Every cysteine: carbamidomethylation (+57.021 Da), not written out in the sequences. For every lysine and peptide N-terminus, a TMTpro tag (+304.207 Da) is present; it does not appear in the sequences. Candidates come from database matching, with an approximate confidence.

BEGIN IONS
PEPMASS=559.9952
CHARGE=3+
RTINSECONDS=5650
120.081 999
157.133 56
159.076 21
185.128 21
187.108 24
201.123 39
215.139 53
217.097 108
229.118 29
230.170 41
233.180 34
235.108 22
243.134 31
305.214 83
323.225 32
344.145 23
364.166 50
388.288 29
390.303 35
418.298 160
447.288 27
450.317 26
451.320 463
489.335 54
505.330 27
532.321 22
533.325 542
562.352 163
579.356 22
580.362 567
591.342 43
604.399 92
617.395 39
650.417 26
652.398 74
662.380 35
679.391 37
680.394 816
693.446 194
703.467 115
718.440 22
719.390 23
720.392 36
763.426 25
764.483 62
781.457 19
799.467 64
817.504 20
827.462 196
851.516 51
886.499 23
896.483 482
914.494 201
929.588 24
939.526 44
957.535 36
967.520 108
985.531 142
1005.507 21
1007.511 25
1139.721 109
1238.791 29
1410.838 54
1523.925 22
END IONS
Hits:
1. IDFFSALEK: near certain
Mods: only the fixed ones; Molecular formula: C67[13C]14H126N12[15N]4O21; Error: +0.2 ppm; Explained intensity: 82%; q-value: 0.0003; Protein match: protein-serine/threonine phosphatase (Ssh2, A0ABK0L091); Protein positions: 677-685; Species: Rattus norvegicus
Peak identities: y1+ 451.32, y2+ 580.36, y3+ 693.45, y4+ 764.48, y5+ 851.52, b1+ 418.30, b2+ 533.33, b3+ 680.39, b4+ 827.46, b5+ 914.49, b6+ 985.53, y2-H2O+ 562.35, b3-H2O+ 662.38, b5-H2O+ 896.48, b6-H2O+ 967.52, a1+ 390.30, a2+ 505.33, a3+ 652.40, a4+ 799.47, a5+ 886.50, a6+ 957.54, int. AL-CO 157.13, int. SA 159.08, int. AL 185.13, int. LE-CO 215.14, int. FS-H2O 217.10, int. FS 235.11, int. LE 243.13, imm. F 120.08, intact tag 305.21

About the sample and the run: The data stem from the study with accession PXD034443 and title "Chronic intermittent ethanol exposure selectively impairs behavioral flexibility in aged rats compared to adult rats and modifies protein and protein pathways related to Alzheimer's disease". The analysed material came from Rattus norvegicus. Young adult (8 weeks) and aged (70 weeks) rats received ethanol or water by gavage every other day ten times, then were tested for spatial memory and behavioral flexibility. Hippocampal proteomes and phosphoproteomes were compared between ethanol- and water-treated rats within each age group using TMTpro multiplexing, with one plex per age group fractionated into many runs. Sample details: material: hippocampus; time: aged (70 weeks old at start); tmt mix: ethanol gavage and water gavage rats; fraction: 15. Proteins were cut into peptides with trypsin. The spectra were recorded on Q Exactive HF.